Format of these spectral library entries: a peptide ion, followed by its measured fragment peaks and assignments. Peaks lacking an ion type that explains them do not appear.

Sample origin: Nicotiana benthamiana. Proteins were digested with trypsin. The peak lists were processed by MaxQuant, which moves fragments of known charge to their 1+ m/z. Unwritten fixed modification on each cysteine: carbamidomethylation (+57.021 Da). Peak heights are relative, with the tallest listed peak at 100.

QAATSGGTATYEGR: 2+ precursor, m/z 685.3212
101.071 7 a1
172.108 24 a2
182.092 15 b2-H2O
183.076 5 b2-NH3
200.103 34 b2
232.140 17 y2
253.130 10 b3-H2O
254.114 12 b3-NH3
271.140 19 b3
354.177 5 b4-H2O
355.161 16 b4-NH3
372.188 6 b4
524.244 11 y4
625.294 17 y5
696.331 25 y6
797.380 15 y7
854.399 24 y8
893.408 6 y9-H2O
911.421 84 y9
980.446 7 y10-H2O
998.451 100 y10
1099.500 67 y11
1170.538 69 y12
1241.573 9 y13
Match probability: 99%

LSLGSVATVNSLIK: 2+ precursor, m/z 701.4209
147.113 14 y1
173.128 25 a2
201.123 31 b2
258.145 13 internal-SLG
296.197 14 b3-H2O
574.353 16 y5
673.423 14 y6
774.471 40 y7
845.508 100 y8
944.577 33 y9
1031.607 33 y10
1070.619 15 y11-H2O
1088.630 82 y11
1201.715 16 y12
1288.743 10 y13
Match probability: 99%

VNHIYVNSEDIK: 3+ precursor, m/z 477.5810
102.055 17 imm(E)
110.071 34 imm(H)
129.102 64 y1-H2O
130.086 25 y1-NH3
136.076 85 imm(Y)
147.113 66 y1
251.150 15 internal-HI
252.109 17 internal-NH
260.197 76 y2
332.109 17 internal-SED
351.177 54 b3
365.194 17 internal-NHI
375.223 15 y3
446.150 18 internal-NSED
464.261 48 b4
591.297 61 y5
599.330 96 a5
627.325 100 b5
688.314 42 y6-NH3
698.399 15 a6
705.340 79 y6
726.398 17 b6
Match probability: 99%